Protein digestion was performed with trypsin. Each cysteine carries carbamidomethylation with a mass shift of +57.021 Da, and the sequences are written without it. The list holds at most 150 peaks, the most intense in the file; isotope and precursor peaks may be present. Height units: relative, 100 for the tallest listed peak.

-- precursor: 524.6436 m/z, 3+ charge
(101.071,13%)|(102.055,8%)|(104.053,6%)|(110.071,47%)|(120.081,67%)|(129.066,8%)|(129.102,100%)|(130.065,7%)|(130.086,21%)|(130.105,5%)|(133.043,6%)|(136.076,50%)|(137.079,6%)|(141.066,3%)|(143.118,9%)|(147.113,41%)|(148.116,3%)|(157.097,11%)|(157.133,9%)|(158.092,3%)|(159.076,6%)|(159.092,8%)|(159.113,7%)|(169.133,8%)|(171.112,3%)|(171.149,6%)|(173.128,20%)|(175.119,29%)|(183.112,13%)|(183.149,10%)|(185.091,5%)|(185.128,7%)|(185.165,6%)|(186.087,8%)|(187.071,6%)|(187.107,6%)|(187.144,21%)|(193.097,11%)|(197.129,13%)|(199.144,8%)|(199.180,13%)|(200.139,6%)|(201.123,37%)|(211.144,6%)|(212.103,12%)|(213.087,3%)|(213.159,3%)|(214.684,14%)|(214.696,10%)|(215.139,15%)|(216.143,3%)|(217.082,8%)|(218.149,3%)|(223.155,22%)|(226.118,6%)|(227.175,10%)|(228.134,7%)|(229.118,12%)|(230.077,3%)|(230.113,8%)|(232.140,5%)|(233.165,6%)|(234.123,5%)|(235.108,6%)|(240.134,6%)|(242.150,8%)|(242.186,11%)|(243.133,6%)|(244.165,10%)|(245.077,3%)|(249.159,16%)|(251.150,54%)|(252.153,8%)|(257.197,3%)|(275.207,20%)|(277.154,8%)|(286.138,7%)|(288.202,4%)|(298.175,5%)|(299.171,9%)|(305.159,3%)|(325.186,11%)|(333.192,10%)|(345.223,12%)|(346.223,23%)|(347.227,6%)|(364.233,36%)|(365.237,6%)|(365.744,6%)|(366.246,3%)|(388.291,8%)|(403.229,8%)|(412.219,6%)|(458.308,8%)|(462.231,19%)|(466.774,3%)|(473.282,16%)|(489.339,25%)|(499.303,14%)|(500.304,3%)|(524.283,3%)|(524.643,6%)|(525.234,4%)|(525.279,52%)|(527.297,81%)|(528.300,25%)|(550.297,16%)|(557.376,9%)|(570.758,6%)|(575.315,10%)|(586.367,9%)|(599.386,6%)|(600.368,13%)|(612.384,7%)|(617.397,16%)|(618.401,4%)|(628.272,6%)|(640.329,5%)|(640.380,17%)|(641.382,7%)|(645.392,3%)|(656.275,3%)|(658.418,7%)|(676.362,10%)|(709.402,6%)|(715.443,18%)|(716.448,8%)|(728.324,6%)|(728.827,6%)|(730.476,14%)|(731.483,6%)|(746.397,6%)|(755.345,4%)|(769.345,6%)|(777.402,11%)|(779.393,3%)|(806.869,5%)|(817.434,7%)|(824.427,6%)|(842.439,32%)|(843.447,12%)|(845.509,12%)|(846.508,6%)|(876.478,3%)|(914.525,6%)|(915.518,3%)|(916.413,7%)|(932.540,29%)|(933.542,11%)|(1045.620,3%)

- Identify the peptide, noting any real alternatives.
  HLLYISDLQTLKK
Certainty: 0.99

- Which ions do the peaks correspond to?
  147.113 (y1); 275.207 (y2); 388.291 (y3); 489.339 (y4); 617.397 (y5); 730.476 (y6); 365.744 (y6++); 845.509 (y7); 932.540 (y8); 466.774 (y8++); 1045.620 (y9); 251.150 (b2); 364.233 (b3); 527.297 (b4); 640.380 (b5); 842.439 (b7); 129.102 (y1-H2O); 130.086 (y1-NH3); 257.197 (y2-H2O); 599.386 (y5-H2O); 600.368 (y5-NH3); 914.525 (y8-H2O); 346.223 (b3-H2O); 709.402 (b6-H2O); 824.427 (b7-H2O); 223.155 (a2); 499.303 (a4); 612.384 (a5); 524.643 (prec+++); 101.071 (Imm-Q); 110.071 (Imm-H); 136.076 (Imm-Y); 130.105 (y1-H2O M+1); 137.079 (Imm-Y M+1); 148.116 (y1 M+1); 252.153 (b2 M+1); 347.227 (b3-H2O M+1); 365.237 (b3 M+1); 366.246 (y6++ M+1); 500.304 (a4 M+1); 528.300 (b4 M+1); 618.401 (y5 M+1); 641.382 (b5 M+1); 731.483 (y6 M+1); 843.447 (b7 M+1); 846.508 (y7 M+1); 933.542 (y8 M+1)
Looks chimeric with: GETQAIVVTTLGTER, charge 3, m/z 525.62; its peaks: 175.119 (y1); 187.071 (b2); 462.231 (y4); 575.315 (y5); 676.362 (y6); 876.478 (y8)